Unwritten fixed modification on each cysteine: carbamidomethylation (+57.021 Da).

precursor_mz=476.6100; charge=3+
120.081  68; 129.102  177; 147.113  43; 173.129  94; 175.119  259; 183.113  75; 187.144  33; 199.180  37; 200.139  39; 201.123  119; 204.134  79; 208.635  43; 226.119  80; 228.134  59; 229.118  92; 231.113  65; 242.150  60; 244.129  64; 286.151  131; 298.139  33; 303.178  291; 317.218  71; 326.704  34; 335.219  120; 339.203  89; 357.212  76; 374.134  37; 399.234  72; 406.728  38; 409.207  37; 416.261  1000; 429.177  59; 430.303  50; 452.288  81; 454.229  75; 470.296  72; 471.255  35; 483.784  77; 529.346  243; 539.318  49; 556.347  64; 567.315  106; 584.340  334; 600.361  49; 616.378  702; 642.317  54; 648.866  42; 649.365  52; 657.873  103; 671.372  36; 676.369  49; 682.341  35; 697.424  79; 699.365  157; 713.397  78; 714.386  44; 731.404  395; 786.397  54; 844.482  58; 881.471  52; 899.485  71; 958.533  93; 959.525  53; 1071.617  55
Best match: LDKLNIDSIIQR
Assignment confidence: 99%
Mods: none; Molecular formula: C62H110N18O20; Calculated mass: 1426.8144 Da; Matched intensity: 73%; Cleavages seen: 11 of 11; Protein: Serine/threonine-protein phosphatase PP1-gamma catalytic subunit (PPP1CC, P36873)
Ion assignments:
120.081  68 = none; 129.102  177 = none; 147.113  43 = none; 173.129  94 = none; 175.119  259 = y1; 183.113  75 = none; 187.144  33 = none; 199.180  37 = none; 200.139  39 = internal-LN-CO; 201.123  119 = a2; 204.134  79 = none; 208.635  43 = y3++; 226.119  80 = none; 228.134  59 = internal-LN; 229.118  92 = b2; 231.113  65 = none; 242.150  60 = internal-IQ; 244.129  64 = internal-DK; 286.151  131 = y2-NH3; 298.139  33 = none; 303.178  291 = y2; 317.218  71 = none; 326.704  34 = none; 335.219  120 = none; 339.203  89 = b3-H2O; 357.212  76 = b3; 374.134  37 = none; 399.234  72 = y3-NH3; 406.728  38 = b7++; 409.207  37 = none; 416.261  1000 = y3; 429.177  59 = none; 430.303  50 = none; 452.288  81 = b4-H2O; 454.229  75 = none; 470.296  72 = b4; 471.255  35 = y8-NH3++; 483.784  77 = none; 529.346  243 = y4; 539.318  49 = none; 556.347  64 = a5; 567.315  106 = b5-NH3; 584.340  334 = b5; 600.361  49 = y10++; 616.378  702 = y5; 642.317  54 = none; 648.866  42 = y11-H2O++; 649.365  52 = y11-NH3++; 657.873  103 = y11++; 671.372  36 = none; 676.369  49 = none; 682.341  35 = none; 697.424  79 = b6; 699.365  157 = none; 713.397  78 = y6-H2O; 714.386  44 = none; 731.404  395 = y6; 786.397  54 = none; 844.482  58 = y7; 881.471  52 = b8-H2O; 899.485  71 = b8; 958.533  93 = y8; 959.525  53 = none; 1071.617  55 = y9

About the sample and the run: Source species: Homo sapiens. Peptides were fragmented with HCD.